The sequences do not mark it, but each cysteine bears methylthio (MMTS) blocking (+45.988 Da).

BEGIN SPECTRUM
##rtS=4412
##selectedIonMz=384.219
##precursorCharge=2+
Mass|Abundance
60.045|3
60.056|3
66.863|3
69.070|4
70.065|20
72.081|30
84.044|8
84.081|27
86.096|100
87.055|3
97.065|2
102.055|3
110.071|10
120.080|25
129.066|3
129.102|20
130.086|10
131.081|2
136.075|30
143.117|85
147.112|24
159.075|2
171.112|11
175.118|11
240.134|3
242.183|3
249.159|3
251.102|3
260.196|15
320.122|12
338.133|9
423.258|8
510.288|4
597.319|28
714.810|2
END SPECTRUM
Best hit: GLSSYLK, 0.99
Modified residues: none
Bonds covered: 5 of 6
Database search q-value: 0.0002
Source protein: Vacuolar-sorting protein BRO1 (BRO1, P48582)
Protein positions: 21-27
Taxon: Saccharomyces cerevisiae
Residues the ladder does not order: G1-L2
Peak assignments: 60.045: imm. S, 84.081: imm. K-NH3, 86.096: imm. L/I, 129.102: y(1)-H2O, 130.086: y(1)-NH3, 136.075: imm. Y, 143.117: a(2), 147.112: y(1), 171.112: b(2), 240.134: b(3)-H2O, 242.183: y(2)-H2O, 251.102: int SY, 260.196: y(2), 320.122: int SSY-H2O, 338.133: int SSY, 423.258: y(3), 510.288: y(4), 597.319: y(5)

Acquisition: Sample source (organism): Saccharomyces cerevisiae. Digest: trypsin. Instrument for these spectra: Q Exactive.